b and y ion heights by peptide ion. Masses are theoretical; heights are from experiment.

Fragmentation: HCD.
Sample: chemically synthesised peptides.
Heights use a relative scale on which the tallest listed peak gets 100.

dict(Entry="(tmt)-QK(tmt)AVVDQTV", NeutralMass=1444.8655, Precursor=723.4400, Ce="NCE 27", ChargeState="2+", peak_mz=[219.134, 347.193, 358.229, 443.300, 462.219, 492.834, 550.347, 561.288, 614.377, 664.901, 786.524, 885.592, 984.661, 1088.651, 1099.688, 1227.746], rel=[4, 2, 3, 11, 1, 19, 100, 1, 43, 62, 1, 3, 3, 2, 3, 1], annotation=["y2", "y3", "b1", "b4++", "y4", "b5++", "b6++", "y5", "b7++", "b8++", "b3", "b4", "b5", "y8", "b6", "b7"])

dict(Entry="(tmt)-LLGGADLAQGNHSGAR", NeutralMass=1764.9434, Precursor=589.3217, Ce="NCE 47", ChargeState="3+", peak_mz=[175.119, 246.156, 264.138, 303.178, 343.254, 390.210, 449.218, 456.338, 513.360, 527.268, 570.381, 641.311, 641.418, 698.333, 756.445, 826.391, 869.529, 897.429, 940.567], rel=[24, 2, 5, 11, 51, 27, 2, 26, 21, 10, 39, 5, 18, 19, 100, 10, 7, 8, 3], annotation=["y1", "y2", "y5++", "y3", "b1", "y4", "y9++", "b2", "b3", "y5", "b4", "y6", "b5", "y7", "b6", "y8", "b7", "y9", "b8"])

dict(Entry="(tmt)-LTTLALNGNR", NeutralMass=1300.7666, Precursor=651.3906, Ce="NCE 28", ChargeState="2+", peak_mz=[175.119, 343.254, 346.183, 444.302, 545.350, 573.310, 644.347, 658.434, 729.471, 757.432, 842.555, 858.479, 959.527, 1013.619, 1127.662], rel=[44, 100, 9, 33, 22, 13, 22, 34, 51, 14, 25, 21, 60, 5, 14], annotation=["y1", "b1", "y3", "b2", "b3", "y5", "y6", "b4", "b5", "y7", "b6", "y8", "y9", "b8", "b9"])

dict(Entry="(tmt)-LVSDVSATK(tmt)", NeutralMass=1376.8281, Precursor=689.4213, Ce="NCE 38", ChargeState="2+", peak_mz=[343.254, 376.276, 442.323, 477.323, 529.355, 548.361, 635.393, 644.382, 734.461, 743.450, 830.482, 849.488, 901.519, 936.520, 1002.567, 1035.588], rel=[100, 78, 46, 28, 16, 27, 46, 91, 54, 18, 16, 10, 12, 33, 7, 25], annotation=["b1", "y1", "b2", "y2", "b3", "y3", "y4", "b4", "y5", "b5", "b6", "y6", "b7", "y7", "b8", "y8"])

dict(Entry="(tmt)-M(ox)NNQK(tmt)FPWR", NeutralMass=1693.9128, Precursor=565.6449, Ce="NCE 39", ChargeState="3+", peak_mz=[175.119, 458.251, 545.808, 602.843, 605.319, 619.342, 659.865], rel=[100, 36, 27, 9, 18, 9, 55], annotation=["y1", "y3", "b5++", "y7++", "y4", "b6++", "y8++"])

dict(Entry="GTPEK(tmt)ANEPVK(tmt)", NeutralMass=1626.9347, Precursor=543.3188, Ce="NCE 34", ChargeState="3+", peak_mz=[159.076, 286.702, 376.276, 475.344, 528.780, 572.397, 622.392, 686.914, 701.440, 735.440, 742.430, 815.482, 886.520, 927.510, 1056.552], rel=[5, 26, 31, 13, 3, 100, 8, 3, 11, 20, 2, 6, 2, 3, 4], annotation=["b2", "y3++", "y1", "y2", "b8++", "y3", "y7++", "y8++", "y4", "y9++", "b5", "y5", "y6", "b7", "b8"])

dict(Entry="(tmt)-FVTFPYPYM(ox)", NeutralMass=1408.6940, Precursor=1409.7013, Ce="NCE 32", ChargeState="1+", peak_mz=[166.053, 329.117, 377.239, 426.169, 476.307, 577.355, 686.285, 724.423, 821.476, 984.539, 1244.655], rel=[4, 5, 29, 43, 37, 81, 15, 100, 14, 54, 14], annotation=["y1", "y2", "b1", "y3", "b2", "b3", "y5", "b4", "b5", "b6", "b8"])